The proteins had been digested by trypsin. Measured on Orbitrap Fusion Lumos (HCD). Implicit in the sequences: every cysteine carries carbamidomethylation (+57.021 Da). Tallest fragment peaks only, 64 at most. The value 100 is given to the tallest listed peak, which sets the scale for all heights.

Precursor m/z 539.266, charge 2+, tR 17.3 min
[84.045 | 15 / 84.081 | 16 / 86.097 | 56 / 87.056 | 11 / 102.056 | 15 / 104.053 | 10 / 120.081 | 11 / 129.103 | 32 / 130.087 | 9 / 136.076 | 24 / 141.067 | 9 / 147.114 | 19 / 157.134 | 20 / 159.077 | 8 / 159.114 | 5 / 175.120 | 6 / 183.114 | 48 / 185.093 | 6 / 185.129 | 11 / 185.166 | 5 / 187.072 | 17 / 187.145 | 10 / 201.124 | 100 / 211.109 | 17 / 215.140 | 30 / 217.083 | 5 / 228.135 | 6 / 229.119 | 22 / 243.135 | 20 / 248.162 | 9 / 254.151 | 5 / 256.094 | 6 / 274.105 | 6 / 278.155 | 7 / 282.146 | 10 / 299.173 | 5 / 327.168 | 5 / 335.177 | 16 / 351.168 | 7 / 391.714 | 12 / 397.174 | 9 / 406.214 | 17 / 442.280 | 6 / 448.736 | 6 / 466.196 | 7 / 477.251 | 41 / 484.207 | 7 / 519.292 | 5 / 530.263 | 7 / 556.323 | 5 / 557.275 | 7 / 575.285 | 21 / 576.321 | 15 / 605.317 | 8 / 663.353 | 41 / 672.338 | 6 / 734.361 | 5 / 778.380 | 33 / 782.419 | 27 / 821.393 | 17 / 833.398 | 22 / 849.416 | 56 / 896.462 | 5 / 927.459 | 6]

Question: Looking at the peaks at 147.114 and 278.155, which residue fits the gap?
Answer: Peak-to-peak difference 131.041; matches methionine (M), residue mass 131.040.

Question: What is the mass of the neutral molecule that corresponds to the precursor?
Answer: 1076.517 Da, calculated as (m/z − 1.00728) × 2.

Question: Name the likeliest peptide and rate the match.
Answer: EVADSVAAGMK
How sure: very strong

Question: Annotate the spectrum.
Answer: 84.045 Imm-E-H2O; 84.081 Imm-K-NH3; 102.056 a1; 104.053 Imm-M; 129.103 y1-H2O; 130.087 y1-NH3; 147.114 y1; 159.077 internal AD-CO; 187.072 internal AD; 201.124 a2; 211.109 b2-H2O; 229.119 b2; 256.094 internal ADS-H2O; 274.105 internal ADS; 278.155 y2; 282.146 b3-H2O; 299.173 internal VAAG; 335.177 y3; 397.174 b4-H2O; 406.214 y4; 477.251 y5; 484.207 b5-H2O; 530.263 precursor-H2O(2+); 576.321 y6; 663.353 y7; 778.380 y8; 849.416 y9

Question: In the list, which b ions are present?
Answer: b2.

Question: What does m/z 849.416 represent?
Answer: Peak m/z 849.416 -> y9: the last 9 residues (ADSVAAGMK), charge 1+.